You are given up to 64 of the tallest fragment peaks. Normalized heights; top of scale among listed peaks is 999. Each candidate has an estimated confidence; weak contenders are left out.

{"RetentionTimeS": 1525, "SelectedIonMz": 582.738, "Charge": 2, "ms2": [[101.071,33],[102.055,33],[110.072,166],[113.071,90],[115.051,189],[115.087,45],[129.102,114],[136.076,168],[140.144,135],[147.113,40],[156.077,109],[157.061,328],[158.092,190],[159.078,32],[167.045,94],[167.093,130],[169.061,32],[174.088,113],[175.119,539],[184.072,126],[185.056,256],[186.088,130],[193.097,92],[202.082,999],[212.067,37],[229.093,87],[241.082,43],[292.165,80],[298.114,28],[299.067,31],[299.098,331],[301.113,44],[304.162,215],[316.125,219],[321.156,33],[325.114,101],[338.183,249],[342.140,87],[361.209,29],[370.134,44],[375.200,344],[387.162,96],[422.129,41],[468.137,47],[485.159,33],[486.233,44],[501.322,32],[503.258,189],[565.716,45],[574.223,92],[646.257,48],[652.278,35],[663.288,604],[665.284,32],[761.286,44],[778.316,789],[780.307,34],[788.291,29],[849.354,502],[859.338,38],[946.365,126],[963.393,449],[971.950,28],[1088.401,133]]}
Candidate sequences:
- SNNADC[+57.0215]QAER	almost certain
Formula: C42H69N17O20S; Share of listed intensity explained: 70%; Bond coverage: 8 of 9; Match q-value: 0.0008; Source protein: Tuftelin (TUFT1, Q9NNX1); Location: 262-271; Species: Homo sapiens; Precursor neutral mass: 1163.461 Da; Residues whose order the peaks leave open: S1-N2
Identified fragments: 202.082: b2, 778.316: y6, 663.288: y5, 175.119: y1, 849.354: y7, 963.393: y8, 375.200: y3, 299.098: b3-NH3, 185.056: b2-NH3, 316.125: b3, 304.162: y2, 158.092: y1-NH3, 503.258: y4, 186.088: NA internal, 946.365: y8-NH3, 184.072: b2-H2O, 174.088: a2, 387.162: b4, 574.223: precursor-NH3++, 229.093: NN internal, 646.257: y5-NH3, 486.233: y4-NH3, 301.113: NAD internal, 370.134: b4-NH3, 761.286: y6-NH3, 485.159: b5-NH3, 101.071: imm. Q, 102.055: imm. E, 298.114: b3-H2O

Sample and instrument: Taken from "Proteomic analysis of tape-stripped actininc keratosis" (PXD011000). This one is from Homo sapiens. Tape-stripped stratum corneum; RapiGest extraction with sonication and heating, TCEP reduction, iodoacetamide alkylation, trypsin digestion, Oasis HLB desalting; label-free LC-MS/MS on Q Exactive. The peptides result from digestion with trypsin. The mass spectrometer used was Q Exactive, with HCD as the fragmentation method.